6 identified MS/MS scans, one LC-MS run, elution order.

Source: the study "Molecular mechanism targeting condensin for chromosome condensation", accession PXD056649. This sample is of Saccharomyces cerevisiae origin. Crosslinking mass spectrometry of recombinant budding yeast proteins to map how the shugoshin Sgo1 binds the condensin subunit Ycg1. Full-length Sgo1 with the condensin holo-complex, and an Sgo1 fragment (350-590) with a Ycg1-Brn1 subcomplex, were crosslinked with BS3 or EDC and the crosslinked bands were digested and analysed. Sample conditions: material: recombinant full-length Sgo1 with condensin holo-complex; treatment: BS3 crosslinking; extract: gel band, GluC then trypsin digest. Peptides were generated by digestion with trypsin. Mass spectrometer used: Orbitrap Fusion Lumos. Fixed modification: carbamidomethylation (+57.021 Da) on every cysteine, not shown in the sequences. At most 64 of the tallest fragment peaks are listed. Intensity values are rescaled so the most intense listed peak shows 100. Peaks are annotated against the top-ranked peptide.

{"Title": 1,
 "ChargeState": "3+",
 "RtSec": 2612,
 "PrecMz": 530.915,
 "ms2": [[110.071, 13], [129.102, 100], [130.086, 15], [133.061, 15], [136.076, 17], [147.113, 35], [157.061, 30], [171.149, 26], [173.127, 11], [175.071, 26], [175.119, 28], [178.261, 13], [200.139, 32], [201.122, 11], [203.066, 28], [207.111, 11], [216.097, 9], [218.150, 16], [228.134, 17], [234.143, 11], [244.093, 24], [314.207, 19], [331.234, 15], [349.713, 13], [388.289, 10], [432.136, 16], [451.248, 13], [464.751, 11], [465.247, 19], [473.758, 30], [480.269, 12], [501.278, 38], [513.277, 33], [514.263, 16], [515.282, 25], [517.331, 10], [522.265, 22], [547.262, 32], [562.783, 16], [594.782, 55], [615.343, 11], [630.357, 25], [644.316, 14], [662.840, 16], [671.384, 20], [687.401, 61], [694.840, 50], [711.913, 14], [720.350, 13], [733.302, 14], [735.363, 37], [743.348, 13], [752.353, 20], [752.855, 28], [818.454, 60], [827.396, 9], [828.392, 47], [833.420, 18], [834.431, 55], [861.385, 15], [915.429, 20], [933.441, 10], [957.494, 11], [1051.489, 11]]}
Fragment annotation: 147.113 y1 +K, 388.289 y3 +LK, 517.331 y4 +E, 1051.489 y8, 594.782 y9(2+) +H, 644.316 y10(2+) +V, 694.840 y11(2+) +T, 752.353 y12(2+) +D, 203.066 b2 +SD, 129.102 y1-H2O, 130.086 y1-NH3, 562.783 y9-CH4SO(2+), 662.840 y11-CH4SO(2+), 720.350 y12-CH4SO(2+), 743.348 y12-H2O(2+), 175.071 a2, 110.071 H immonium, 752.855 y12(2+) iso1
Peptide candidates:
#1 SDTVHEM[+15.9949]EEELKK: near certain
Calculated monoisotopic mass: 1589.7243 Da
Cleavage: one end was not made by the enzyme
Residues whose order the peaks leave open: E6-E9, L11-K12

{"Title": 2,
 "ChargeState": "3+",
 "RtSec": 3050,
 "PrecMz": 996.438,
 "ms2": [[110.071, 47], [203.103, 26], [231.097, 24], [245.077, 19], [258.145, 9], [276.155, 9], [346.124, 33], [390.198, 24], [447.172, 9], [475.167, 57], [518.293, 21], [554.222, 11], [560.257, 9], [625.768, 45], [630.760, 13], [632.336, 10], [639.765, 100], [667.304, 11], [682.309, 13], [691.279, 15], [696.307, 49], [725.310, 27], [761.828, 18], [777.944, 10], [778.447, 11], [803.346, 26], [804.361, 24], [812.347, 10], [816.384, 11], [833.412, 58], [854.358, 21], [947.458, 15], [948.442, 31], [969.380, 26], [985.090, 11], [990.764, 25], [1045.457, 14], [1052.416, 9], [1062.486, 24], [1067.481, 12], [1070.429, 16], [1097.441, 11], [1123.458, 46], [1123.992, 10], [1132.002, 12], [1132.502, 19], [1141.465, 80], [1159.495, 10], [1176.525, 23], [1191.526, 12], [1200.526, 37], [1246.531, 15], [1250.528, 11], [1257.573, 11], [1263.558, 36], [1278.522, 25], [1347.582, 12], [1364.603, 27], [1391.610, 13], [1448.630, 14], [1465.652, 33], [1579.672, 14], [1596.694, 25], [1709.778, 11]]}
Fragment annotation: 276.155 y2 +EK, 390.198 y3 +N, 518.293 y4 +K, 632.336 y5 +N, 833.412 y7 +SN, 948.442 y8 +N[+0.9840], 1062.486 y9 +N, 1176.525 y10 +N, 1263.558 y11 +S, 1364.603 y12 +T, 1465.652 y13 +T, 1596.694 y14 +M, 1709.778 y15 +L, 1067.481 y19(2+), 1132.002 y20(2+) +E, 1200.526 y21(2+) +H, 231.097 b2 +TE, 346.124 b3 +D, 475.167 b4 +E, 725.310 b6 +IH, 854.358 b7 +E, 969.380 b8 +D, 1070.429 b9 +T, 1141.465 b10 +A, 1278.522 b11 +H, 639.765 b11(2+), 1391.610 b12 +L, 696.307 b12(2+), 761.828 b13(2+) +M, 812.347 b14(2+) +T, 258.145 y2-H2O, 816.384 y7-NH3, 1045.457 y9-NH3, 1159.495 y10-NH3, 1246.531 y11-NH3, 1347.582 y12-NH3, 1448.630 y13-NH3, 1579.672 y14-NH3, 1191.526 y21-H2O(2+), 1052.416 b9-H2O, 1123.458 b10-H2O, 630.760 b11-H2O(2+), 803.346 b14-H2O(2+), 203.103 a2, 447.172 a4, 1250.528 a11, 990.764 parent-NH3(3+), 245.077 int(ED), 110.071 H immonium, 1132.502 y20(2+) iso1
Peptide candidates:
#1 TEDEIHEDTAHLMTTSNNN[+0.9840]SNNKNEK: very likely
#2 TEDEIHEDTAHLMTTSNN[+0.9840]NSNNKNEK: long shot
These differ only in where the modification sits.
Calculated monoisotopic mass: 2986.2847 Da
Residues whose order the peaks leave open: T1-E2, S20-N21, E25-K26

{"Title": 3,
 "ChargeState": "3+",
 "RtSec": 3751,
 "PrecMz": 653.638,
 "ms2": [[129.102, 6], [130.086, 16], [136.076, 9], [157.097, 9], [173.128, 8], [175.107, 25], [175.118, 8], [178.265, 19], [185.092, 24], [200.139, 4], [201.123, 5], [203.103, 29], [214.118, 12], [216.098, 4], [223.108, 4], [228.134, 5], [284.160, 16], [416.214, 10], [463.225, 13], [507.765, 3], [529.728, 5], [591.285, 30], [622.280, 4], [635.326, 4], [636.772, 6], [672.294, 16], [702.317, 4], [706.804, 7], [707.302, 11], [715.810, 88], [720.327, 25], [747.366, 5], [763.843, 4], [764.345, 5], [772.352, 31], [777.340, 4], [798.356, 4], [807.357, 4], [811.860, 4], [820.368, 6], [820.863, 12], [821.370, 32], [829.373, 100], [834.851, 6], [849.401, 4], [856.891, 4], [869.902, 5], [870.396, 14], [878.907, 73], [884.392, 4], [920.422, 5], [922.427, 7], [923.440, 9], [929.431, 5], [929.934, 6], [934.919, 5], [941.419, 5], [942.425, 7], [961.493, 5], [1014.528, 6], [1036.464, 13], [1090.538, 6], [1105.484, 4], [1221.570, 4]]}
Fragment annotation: 175.118 y1 +R, 463.225 y4 +SNS, 591.285 y5 +Q, 720.327 y6 +E, 821.370 y7 +T, 922.427 y8 +T, 1036.464 y9 +N, 636.772 y11(2+) +VD[+21.9819], 672.294 y12(2+) +A, 715.810 y13(2+) +S, 772.352 y14(2+) +I, 829.373 y15(2+) +N, 878.907 y16(2+) +V, 929.431 y17(2+) +T, 203.103 b2 +TT, 416.214 b4 +VN, 923.440 b9, 702.317 y6-H2O, 706.804 y13-H2O(2+), 707.302 y13-NH3(2+), 763.843 y14-NH3(2+), 820.368 y15-H2O(2+), 820.863 y15-NH3(2+), 869.902 y16-H2O(2+), 870.396 y16-NH3(2+), 920.422 y17-H2O(2+), 185.092 b2-H2O, 284.160 b3-H2O, 1221.570 b12-H2O, 175.107 a2, 173.128 int(TV-CO), 200.139 int(NI-CO), 201.123 int(TV), 214.118 int(VN), 216.098 int(NT), 228.134 int(NI), 764.345 y14-NH3(2+) iso1, 929.934 y17(2+) iso1
Peptide candidates:
#1 TTVNISAVDNTTEQSNSR and a sodium ion in place of a proton (+21.982 Da), position not fixed by the fragments: very likely

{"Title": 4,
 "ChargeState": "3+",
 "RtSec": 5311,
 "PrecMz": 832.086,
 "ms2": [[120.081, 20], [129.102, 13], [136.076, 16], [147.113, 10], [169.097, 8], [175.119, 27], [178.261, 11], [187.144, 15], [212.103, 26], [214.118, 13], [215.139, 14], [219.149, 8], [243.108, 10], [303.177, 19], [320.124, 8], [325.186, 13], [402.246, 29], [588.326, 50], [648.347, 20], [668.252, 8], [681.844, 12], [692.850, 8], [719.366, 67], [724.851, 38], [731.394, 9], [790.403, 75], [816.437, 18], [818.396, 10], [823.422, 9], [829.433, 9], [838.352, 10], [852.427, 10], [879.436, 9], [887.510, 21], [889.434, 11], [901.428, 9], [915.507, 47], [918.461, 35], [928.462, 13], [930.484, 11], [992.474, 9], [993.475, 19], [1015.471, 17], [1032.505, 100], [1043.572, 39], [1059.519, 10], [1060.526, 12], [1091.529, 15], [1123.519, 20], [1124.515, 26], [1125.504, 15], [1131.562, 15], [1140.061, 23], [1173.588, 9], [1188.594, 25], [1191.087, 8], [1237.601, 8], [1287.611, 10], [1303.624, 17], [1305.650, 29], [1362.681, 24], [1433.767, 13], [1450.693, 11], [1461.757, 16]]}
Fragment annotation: 175.119 y1 +R, 303.177 y2 +Q, 402.246 y3 +V, 588.326 y4 +W, 719.366 y5 +M, 790.403 y6 +A, 918.461 y7 +Q, 1032.505 y8 +N, 1188.594 y10 +GV, 1303.624 y11 +D, 1450.693 y12 +F, 1140.061 y19(2+), 215.139 b2 +LT, 648.347 b5 +YNR, 816.437 b7 +PA, 915.507 b8 +V, 1043.572 b9 +Q, 1305.650 b11 +FD, 1362.681 b12 +G, 681.844 b12(2+), 1461.757 b13 +V, 852.427 b15(2+) +NQ, 901.428 y7-NH3, 1015.471 y8-NH3, 879.436 b16-NH3(2+), 187.144 a2, 887.510 a8, 169.097 int(PA), 214.118 int(VN), 243.108 int(NQ), 320.124 int(FDG), 120.081 F immonium, 136.076 Y immonium
Peptide candidates:
#1 LTYNRPAVQFDGVNQAMWVQR with an M+1 precursor: near certain
Calculated monoisotopic mass: 2492.2383 Da
Residues whose order the peaks leave open: L1-T2, Y3-R5, P6-A7

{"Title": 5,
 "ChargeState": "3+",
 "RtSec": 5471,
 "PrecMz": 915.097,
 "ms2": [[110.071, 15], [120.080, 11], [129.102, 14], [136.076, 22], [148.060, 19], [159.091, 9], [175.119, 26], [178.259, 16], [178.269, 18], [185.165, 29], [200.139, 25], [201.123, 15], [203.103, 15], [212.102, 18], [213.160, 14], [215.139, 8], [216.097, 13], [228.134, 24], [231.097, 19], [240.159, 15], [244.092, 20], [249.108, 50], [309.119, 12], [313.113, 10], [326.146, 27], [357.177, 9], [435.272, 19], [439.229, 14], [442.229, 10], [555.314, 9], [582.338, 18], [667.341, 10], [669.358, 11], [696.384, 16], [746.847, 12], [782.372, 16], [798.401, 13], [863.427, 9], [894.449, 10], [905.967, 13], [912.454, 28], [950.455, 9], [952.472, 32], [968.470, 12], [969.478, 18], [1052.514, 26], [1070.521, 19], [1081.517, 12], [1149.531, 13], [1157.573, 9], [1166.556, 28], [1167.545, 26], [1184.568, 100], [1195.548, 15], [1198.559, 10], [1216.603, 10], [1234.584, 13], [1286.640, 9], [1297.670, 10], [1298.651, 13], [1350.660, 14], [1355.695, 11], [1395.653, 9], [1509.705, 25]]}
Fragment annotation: 148.060 y1 +E, 249.108 y2 +T, 1234.584 y12, 435.272 b4, 582.338 b5 +F, 696.384 b6 +N, 912.454 b8 +SE, 969.478 b9 +G, 1070.521 b10 +T, 1184.568 b11 +N, 1395.653 b13 +PN, 1509.705 b14 +N, 231.097 y2-H2O, 894.449 b8-H2O, 1052.514 b10-H2O, 1166.556 b11-H2O, 1167.545 b11-NH3, 746.847 b14-NH3(2+), 200.139 int(LN-CO), 201.123 int(SL), 203.103 int(TT), 212.102 int(NP), 216.097 int(TN), 228.134 int(LN), 244.092 int(NE), 326.146 int(NPN), 357.177 int(LNE), 442.229 int(PSGSL), 555.314 int(PSGSLL), 110.071 H immonium, 120.080 F immonium
Peptide candidates:
#1 ALLHFNSEGTNPNNPSGSLLNESTTE: very likely
Calculated monoisotopic mass: 2742.2733 Da
Cleavage: one end was not made by the enzyme
Residues whose order the peaks leave open: A1-H4, S7-E8, P12-N13, P15-T24

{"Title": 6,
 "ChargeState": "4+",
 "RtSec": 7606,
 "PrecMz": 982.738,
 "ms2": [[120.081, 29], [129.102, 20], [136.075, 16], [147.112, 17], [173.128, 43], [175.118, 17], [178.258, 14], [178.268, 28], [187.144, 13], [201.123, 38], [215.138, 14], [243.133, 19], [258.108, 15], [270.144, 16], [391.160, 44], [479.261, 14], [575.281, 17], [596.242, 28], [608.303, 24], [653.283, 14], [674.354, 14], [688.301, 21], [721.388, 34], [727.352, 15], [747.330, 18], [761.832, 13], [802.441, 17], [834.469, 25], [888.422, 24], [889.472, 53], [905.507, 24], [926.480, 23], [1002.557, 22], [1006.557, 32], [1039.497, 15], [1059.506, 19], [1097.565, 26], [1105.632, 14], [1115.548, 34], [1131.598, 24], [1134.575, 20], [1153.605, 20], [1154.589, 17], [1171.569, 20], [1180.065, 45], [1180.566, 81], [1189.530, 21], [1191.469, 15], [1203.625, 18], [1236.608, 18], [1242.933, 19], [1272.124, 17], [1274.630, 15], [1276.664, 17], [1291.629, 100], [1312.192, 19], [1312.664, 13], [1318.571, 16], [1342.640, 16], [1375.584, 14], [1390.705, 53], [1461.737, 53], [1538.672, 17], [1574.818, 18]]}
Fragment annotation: 147.112 y1 +K, 479.261 y4 +QGF, 608.303 y5 +E, 721.388 y6 +L, 834.469 y7 +L, 905.507 y8 +A, 1006.557 y9 +T, 1105.632 y10 +V, 926.480 y16(2+), 1153.605 y20(2+), 1276.664 y22(2+) +FV, 1312.192 y23(2+) +A, 1191.469 b9, 596.242 b9(2+), 1375.584 b11 +IA, 688.301 b11(2+), 761.832 b12(2+) +F, 129.102 y1-H2O, 1203.625 y11-NH3, 1574.818 y14-NH3, 747.330 int(PYKNED), 120.081 F immonium, 136.075 Y immonium
Peptide candidates:
#1 CETQKQWDDIAFVLNNLPYKNEDVTALLEQGFK with an M+1 precursor: very likely
Calculated monoisotopic mass: 3925.9197 Da
Residues whose order the peaks leave open: C1-D9, L14-L17, P18-D23, Q30-F32